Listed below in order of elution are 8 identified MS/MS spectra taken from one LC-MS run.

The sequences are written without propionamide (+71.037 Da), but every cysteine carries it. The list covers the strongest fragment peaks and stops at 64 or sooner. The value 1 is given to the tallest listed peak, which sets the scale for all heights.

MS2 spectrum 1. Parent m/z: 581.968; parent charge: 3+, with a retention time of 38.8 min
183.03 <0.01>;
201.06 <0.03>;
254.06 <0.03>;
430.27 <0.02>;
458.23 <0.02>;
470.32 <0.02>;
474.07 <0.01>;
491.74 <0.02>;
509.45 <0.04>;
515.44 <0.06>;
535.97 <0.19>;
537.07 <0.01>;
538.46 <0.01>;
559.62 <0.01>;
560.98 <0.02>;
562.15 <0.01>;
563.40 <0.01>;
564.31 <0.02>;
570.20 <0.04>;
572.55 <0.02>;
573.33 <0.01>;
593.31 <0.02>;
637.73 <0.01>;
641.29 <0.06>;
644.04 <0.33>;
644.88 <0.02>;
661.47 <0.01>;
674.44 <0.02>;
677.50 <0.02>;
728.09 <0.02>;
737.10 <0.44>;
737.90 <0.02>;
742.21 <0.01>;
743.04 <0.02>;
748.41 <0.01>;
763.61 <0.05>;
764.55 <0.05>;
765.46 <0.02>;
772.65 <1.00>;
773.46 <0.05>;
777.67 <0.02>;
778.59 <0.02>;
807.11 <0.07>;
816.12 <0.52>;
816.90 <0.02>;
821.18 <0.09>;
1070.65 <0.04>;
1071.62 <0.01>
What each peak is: b2 at 201.06, b3-H2O at 254.06, a4 at 430.27, b4 at 458.23, y10++ at 535.97, y11++ at 593.31, y12++ at 644.04, y13-H2O++ at 728.09, y13++ at 737.10, y14-H2O++ at 763.61, y14++ at 772.65, y15-H2O++ at 807.11, y15++ at 816.12, y10 at 1070.65, y10 isotope at 1071.62
Shortlist:
1. ISAWTDPGVINGEKEK (0.90)

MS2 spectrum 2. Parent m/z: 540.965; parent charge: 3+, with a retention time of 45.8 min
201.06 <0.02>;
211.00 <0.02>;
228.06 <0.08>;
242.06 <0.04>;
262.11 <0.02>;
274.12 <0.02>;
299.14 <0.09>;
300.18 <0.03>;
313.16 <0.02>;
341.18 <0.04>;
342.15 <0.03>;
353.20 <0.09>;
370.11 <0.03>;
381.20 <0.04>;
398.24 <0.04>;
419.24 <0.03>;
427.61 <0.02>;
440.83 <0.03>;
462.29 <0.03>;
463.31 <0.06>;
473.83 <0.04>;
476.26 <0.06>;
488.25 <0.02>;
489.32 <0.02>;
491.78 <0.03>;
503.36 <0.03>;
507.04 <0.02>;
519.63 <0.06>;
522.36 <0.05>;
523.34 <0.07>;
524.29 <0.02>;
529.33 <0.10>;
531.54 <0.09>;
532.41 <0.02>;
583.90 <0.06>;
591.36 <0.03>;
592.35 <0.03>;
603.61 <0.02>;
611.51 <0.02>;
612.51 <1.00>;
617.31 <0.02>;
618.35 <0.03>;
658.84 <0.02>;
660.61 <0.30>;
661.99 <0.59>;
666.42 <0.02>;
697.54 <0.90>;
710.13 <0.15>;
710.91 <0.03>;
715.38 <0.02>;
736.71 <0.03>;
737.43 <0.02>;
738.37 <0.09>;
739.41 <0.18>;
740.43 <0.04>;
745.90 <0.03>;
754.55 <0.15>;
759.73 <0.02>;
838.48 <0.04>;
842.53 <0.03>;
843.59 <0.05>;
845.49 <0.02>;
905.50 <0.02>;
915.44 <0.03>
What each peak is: b2 at 228.06, y2 at 274.12, b3 at 299.14, b4-NH3 at 381.20, b4 at 398.24, y9++ at 463.31, y11++ at 583.90, y12++ at 612.51, y13++ at 661.99, y14++ at 697.54, y6 at 710.13, a8 at 739.41, y15++ at 754.55
Shortlist:
1. LNAVGQLASGVAHEVR (0.99)

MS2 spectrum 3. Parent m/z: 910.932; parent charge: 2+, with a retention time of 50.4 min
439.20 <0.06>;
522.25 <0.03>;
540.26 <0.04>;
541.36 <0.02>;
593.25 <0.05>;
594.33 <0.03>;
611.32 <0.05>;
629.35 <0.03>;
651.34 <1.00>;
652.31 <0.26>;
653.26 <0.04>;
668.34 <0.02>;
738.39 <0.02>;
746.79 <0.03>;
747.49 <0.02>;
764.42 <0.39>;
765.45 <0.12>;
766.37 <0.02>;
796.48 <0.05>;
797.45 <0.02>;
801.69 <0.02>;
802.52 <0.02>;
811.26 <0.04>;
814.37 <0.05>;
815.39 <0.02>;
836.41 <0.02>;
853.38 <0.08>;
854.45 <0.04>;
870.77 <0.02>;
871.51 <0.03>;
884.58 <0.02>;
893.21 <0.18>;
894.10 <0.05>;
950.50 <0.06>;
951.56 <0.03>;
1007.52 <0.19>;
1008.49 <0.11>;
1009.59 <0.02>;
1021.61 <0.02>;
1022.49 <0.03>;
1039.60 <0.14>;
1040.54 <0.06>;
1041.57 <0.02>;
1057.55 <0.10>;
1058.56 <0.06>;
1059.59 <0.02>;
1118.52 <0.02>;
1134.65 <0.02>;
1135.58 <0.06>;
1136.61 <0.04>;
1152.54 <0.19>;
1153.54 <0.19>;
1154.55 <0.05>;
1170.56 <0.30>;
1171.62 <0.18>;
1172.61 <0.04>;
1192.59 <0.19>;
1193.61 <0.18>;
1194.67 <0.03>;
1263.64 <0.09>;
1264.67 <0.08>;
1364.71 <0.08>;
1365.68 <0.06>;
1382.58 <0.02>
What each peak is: b6-H2O at 540.26, b7-H2O at 611.32, b7 at 629.35, y5 at 651.34, y5 isotope at 652.31, b8-H2O at 668.34, y6 at 764.42, y6 isotope at 765.45, b9-H2O at 796.48, b9 at 814.37, b9 isotope at 815.39, b10-H2O at 853.38, b10 at 871.51, y7 at 950.50, y7 isotope at 951.56, y8 at 1007.52, y8 isotope at 1008.49, b11-H2O at 1039.60, b11 at 1057.55, b11 isotope at 1058.56, y9-NH3 at 1118.52, y9 at 1135.58, y9 isotope at 1136.61, b12-H2O at 1152.54, b12-NH3 at 1153.54, b12-NH3 isotope at 1154.55, b12 at 1170.56, b12 isotope at 1171.62, y10 at 1192.59, y10 isotope at 1193.61, y11 at 1263.64, y11 isotope at 1264.67, y12 at 1364.71, b14 at 1382.58
Shortlist:
1. EAGAQTAGQGWLPDYTR (0.99)

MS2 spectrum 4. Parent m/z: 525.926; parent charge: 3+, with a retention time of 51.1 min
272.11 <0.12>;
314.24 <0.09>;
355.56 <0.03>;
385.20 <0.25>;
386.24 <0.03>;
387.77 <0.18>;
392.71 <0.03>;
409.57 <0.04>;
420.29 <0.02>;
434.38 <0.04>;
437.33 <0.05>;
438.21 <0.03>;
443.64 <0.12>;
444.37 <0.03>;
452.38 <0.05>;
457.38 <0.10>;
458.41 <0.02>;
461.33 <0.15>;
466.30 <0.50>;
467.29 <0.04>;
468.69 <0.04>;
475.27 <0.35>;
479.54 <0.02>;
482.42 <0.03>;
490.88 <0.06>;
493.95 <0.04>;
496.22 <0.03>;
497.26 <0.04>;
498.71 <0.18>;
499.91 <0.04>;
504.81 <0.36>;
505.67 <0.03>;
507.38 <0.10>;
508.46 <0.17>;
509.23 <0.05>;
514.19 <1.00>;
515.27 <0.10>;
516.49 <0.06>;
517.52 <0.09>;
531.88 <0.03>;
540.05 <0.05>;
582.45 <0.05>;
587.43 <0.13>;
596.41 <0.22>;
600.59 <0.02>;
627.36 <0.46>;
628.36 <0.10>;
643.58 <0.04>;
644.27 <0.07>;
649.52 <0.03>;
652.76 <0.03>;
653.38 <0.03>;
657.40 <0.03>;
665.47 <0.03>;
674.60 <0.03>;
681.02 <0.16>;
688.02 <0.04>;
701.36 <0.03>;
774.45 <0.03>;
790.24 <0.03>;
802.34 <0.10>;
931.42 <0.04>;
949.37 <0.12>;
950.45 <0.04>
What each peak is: y2 at 272.11, y5++ at 314.24, y3 at 385.20, y3 isotope at 386.24, y6++ at 387.77, b8-H2O++ at 466.30, b8++ at 475.27, y4 at 514.19, y4 isotope at 515.27, b10-H2O++ at 587.43, b10++ at 596.41, y5 at 627.36, y5 isotope at 628.36, b5 at 644.27, b11++ at 652.76, y6 at 774.45, b7 at 802.34, b8 at 949.37, b8 isotope at 950.45
Shortlist:
1. IDHMFGTM[+15.9949]IEIPR (0.99)

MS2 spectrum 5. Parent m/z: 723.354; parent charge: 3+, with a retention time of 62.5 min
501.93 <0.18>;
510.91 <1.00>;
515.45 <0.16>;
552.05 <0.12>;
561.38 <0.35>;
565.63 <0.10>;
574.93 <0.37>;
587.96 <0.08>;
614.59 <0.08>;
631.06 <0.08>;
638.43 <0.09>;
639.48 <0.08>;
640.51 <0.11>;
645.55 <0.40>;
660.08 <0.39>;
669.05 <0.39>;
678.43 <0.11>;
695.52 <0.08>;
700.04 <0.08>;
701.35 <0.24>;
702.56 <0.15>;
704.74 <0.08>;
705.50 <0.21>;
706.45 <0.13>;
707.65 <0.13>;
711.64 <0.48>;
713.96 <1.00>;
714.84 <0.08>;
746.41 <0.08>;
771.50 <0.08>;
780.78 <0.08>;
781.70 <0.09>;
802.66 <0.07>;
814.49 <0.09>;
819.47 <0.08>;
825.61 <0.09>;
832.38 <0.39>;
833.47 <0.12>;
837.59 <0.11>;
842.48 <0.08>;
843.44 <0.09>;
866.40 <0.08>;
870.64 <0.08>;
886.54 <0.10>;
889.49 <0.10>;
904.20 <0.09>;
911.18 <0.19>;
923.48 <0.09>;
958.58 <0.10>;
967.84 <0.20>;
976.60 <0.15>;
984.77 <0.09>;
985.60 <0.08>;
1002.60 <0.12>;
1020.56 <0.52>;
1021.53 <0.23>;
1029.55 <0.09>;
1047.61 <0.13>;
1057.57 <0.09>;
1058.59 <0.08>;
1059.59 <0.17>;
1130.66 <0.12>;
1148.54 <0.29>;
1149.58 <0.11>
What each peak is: y10++ at 510.91, y5 at 561.38, b11++ at 574.93, y12-H2O++ at 587.96, b12-H2O++ at 614.59, y13++ at 640.51, y14++ at 669.05, b6-H2O or y7-H2O at 701.35, b7-H2O at 814.49, b7 at 832.38, b7 isotope at 833.47, y8 at 866.40, b8 at 889.49, b18++ at 904.20, y9 at 923.48, b9-H2O at 958.58, b9 or y19++ at 976.60, y10 at 1020.56, y10 isotope at 1021.53, b10 at 1047.61, b11 at 1148.54, b11 isotope at 1149.58
Shortlist:
1. SEIM[+15.9949]ELLGSATPGFGTQAQSK (0.90)

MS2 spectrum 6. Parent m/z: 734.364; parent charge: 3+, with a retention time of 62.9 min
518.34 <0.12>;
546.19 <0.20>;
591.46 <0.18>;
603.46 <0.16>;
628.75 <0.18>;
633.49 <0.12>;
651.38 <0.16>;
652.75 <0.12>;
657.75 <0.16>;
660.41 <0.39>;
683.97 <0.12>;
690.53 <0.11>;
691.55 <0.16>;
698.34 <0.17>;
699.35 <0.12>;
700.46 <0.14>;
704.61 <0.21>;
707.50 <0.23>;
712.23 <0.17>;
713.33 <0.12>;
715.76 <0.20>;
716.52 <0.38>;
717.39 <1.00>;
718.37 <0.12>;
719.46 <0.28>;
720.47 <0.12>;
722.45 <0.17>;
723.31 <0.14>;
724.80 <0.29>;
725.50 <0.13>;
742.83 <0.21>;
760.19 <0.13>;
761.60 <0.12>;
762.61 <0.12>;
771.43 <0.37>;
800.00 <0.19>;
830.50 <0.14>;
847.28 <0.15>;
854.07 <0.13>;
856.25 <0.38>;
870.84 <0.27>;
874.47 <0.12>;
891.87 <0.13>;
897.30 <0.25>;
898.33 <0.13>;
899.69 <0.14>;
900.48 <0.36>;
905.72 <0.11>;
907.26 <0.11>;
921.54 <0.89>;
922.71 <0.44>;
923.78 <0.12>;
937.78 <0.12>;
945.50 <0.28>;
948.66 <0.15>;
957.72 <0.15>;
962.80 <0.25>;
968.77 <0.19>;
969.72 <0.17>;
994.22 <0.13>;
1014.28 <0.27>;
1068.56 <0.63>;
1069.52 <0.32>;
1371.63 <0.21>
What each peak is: y5 at 603.46, b12++ at 628.75, y12++ at 651.38, y6 at 660.41, b7-H2O at 698.34, b7 at 716.52, y7 at 717.39, y7 isotope at 718.37, b15++ at 771.43, b16++ at 800.00, y8 at 830.50, b18++ at 891.87, b9 at 900.48, y9 at 945.50, b19-H2O++ at 948.66, b19++ at 957.72, b20++ at 1014.28, b13 at 1371.63
Shortlist:
1. AGVTEEEAIENIDIGGPSMLR (0.90)

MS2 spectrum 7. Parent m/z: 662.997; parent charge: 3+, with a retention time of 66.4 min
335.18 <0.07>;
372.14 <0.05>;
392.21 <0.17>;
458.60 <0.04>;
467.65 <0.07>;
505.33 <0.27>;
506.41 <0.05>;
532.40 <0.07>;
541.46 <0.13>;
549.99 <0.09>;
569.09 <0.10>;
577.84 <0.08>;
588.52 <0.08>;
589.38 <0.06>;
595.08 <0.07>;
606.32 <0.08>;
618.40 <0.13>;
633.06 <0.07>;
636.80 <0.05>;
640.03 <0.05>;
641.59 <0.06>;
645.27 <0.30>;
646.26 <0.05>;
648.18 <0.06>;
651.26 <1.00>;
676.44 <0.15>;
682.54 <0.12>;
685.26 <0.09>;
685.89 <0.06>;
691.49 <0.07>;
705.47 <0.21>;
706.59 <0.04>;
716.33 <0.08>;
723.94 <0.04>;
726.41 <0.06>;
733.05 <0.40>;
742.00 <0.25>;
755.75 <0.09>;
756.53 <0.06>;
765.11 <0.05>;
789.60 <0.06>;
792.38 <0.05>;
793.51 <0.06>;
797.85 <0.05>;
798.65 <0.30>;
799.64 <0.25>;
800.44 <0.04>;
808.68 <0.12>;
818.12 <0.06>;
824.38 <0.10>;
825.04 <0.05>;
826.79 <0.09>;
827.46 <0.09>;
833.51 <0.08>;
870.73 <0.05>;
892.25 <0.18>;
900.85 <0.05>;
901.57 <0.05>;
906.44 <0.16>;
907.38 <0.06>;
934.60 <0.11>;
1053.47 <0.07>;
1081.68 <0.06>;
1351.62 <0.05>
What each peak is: y3 at 335.18, b4 at 372.14, y4 at 392.21, y5 at 505.33, y5 isotope at 506.41, y10-H2O++ at 532.40, y10++ at 541.46, b11++ at 577.84, b6 at 606.32, y6 at 618.40, b13-H2O++ at 676.44, y13-H2O++ at 682.54, b13++ at 685.26, y13++ at 691.49, y7 at 705.47, y7 isotope at 706.59, b14-H2O++ at 733.05, b14++ at 742.00, y14++ at 765.11, b15++ at 798.65, y15++ at 808.68, b16++ at 826.79, y8 at 833.51, b9 at 906.44, b9 isotope at 907.38, y9 at 934.60, b10 at 1053.47, y10 at 1081.68, b13-H2O at 1351.62
Shortlist:
1. GEGQSFSNVFTQSLLGSTK (0.99)

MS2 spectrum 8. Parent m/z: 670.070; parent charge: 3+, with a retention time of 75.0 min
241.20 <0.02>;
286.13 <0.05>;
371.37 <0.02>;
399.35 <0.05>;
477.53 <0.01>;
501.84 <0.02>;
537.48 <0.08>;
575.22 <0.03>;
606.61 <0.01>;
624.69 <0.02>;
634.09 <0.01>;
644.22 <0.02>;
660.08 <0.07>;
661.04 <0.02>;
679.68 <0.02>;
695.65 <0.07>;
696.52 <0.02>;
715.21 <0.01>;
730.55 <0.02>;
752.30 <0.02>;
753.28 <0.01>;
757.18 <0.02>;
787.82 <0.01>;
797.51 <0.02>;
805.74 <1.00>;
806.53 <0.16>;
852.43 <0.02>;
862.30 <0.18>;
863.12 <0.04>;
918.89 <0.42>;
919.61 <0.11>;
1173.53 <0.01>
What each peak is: b3 at 286.13, y14+++ at 537.48, y15+++ at 575.22, y7 at 797.51, y14++ at 805.74, y15++ at 862.30, y16++ at 918.89
Shortlist:
1. TALLPFVELARPIELIGR (0.90)

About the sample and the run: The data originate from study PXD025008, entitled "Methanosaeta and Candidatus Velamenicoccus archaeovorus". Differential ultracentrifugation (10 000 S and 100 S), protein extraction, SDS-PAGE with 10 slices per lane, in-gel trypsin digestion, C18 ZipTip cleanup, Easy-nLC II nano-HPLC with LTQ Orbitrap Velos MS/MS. Sample details: run type: fraction series; organism: Methanosaeta and Candidatus Velamenicoccus archaeovorus (enrichment culture); material: cells; medium: methanogenic medium with limonene as carbon source; extract: 10 000 S pellet (10kS cells); fraction: gel slice 02. The protease here was trypsin. The spectra come from LTQ Orbitrap Velos, and fragmentation was by CID. The fragment scans are low resolution (about ±0.5 m/z).